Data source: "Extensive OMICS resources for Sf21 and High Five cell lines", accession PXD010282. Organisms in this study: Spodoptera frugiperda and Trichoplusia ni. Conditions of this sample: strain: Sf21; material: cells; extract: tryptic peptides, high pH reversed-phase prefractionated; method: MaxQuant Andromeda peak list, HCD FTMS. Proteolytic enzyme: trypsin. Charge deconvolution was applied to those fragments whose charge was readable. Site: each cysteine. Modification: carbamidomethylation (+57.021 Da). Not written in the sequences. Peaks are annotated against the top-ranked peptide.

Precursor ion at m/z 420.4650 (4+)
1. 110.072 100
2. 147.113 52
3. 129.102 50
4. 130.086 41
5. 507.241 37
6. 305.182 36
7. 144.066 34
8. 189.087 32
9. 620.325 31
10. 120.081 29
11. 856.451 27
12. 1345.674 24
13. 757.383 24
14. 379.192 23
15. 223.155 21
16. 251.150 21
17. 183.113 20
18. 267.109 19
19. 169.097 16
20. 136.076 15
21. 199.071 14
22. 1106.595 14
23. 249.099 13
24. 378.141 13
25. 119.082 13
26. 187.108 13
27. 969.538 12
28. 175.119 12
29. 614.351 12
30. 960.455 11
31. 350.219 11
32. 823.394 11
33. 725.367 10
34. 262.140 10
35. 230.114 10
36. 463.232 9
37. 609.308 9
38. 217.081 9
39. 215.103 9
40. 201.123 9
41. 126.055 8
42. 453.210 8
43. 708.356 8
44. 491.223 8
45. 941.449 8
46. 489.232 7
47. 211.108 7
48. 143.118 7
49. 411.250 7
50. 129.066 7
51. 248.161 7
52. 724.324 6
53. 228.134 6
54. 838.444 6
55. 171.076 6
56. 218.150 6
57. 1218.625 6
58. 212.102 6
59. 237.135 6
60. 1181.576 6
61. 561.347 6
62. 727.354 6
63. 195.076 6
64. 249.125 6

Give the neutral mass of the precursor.
The calculation (m/z − 1.00728) × 4 returns 1677.831 Da.

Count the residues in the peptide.
15 residues long.

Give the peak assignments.
110.072 (imm(H)), 147.113 (y1+), 129.102 (y1-H2O+), 130.086 (y1-NH3+), 507.241 (y5+), 305.182 (y3+), 189.087 (internal DT-CO), 620.325 (y6+), 856.451 (y8+), 1345.674 (y12-H2O+), 757.383 (y7+), 379.192 (y7++), 223.155 (internal HI-CO), 251.150 (internal HI), 183.113 (internal LS-H2O), 267.109 (internal EH), 199.071 (internal DT-H2O), 1106.595 (y10+), 249.099 (internal EH-H2O), 187.108 (a2+), 969.538 (y9+), 350.219 (internal HIV), 823.394 (b7+), 230.114 (internal TQ), 217.081 (internal DT), 215.103 (b2+), 201.123 (internal LS), 453.210 (internal HLSN[+0.9840]), 489.232 (y5-H2O+), 248.161 (y2+), 838.444 (y8-H2O+), 212.102 (internal TQ-H2O), 237.135 (internal VH)

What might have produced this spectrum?
- VDTQEHIVHLSN[+0.9840]GTK (confidence 0.98)

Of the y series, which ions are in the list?
y1, y2, y3, y5, y6, y7, y8, y9 and y10.

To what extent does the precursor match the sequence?
The mass error is -0.8 ppm, as the calculated m/z is 420.4653.